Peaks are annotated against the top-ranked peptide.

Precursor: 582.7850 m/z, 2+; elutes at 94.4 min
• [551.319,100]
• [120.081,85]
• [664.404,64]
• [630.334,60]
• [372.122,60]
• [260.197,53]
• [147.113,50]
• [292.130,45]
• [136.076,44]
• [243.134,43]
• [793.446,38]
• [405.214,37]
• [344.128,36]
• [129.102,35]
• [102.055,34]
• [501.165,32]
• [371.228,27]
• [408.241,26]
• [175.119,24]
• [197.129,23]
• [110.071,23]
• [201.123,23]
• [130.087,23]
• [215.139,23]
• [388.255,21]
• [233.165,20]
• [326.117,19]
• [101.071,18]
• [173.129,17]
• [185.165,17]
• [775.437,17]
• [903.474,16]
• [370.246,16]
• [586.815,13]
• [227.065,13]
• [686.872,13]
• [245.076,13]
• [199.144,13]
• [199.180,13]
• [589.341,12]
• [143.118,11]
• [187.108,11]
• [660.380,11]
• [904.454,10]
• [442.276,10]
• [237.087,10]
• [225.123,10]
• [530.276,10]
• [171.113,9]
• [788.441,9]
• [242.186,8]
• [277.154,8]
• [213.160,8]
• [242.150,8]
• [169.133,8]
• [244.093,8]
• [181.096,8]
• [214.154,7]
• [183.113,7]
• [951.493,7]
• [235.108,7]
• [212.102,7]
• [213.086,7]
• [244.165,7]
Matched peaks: 101.071: Q immonium | 102.055: E immonium | 129.102: y1-18 | 130.087: y1-17 | 136.076: Y immonium | 147.113: y1 | 242.186: y2-18 | 260.197: y2 | 344.128: a3 | 370.246: y3-18 | 371.228: y3-17 | 372.122: b3 | 388.255: y3 | 405.214: int IYQ | 501.165: b4 | 551.319: y4 | 664.404: y5 | 775.437: y6-18 | 793.446: y6
Sequence: C[+39.9949]DLEIYQLK
Match probability: 70%
Competing matches: other, 30%

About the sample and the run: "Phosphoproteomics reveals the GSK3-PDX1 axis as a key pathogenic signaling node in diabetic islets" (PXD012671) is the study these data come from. Organisms in this study: Homo sapiens and Mus musculus. Sample details: material: pancreatic islets. The digesting enzyme was trypsin. Precursors were fragmented using HCD; instrument: Q Exactive.